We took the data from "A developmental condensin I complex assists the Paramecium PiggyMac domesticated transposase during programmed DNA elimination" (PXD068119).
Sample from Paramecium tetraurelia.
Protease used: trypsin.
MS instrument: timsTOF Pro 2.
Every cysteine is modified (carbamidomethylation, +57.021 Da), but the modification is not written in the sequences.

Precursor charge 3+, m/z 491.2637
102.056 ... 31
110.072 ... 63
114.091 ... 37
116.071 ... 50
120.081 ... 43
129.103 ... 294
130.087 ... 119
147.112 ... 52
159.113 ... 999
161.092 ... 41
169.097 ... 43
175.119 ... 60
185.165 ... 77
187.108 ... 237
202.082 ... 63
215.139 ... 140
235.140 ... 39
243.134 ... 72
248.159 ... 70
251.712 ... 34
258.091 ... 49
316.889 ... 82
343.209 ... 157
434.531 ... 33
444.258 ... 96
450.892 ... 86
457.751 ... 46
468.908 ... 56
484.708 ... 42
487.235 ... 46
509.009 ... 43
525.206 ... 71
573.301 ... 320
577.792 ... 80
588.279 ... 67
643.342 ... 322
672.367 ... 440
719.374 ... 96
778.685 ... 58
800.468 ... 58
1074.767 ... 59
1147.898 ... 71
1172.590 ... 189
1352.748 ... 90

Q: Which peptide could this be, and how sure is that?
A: {"SVIEENKVETPAR": "very strong"}

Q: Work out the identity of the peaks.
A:
175.119,y1
343.209,y3
444.258,y4
573.301,y5
672.367,y6
800.468,y7
1172.590,y10
643.342,y11^2
187.108,b2
577.792,y10-18^2
169.097,b2-18
159.113,a2
215.139,internal-IE-28
243.134,internal-IE
102.056,Imm-E

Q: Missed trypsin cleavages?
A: After K7; 1 in total.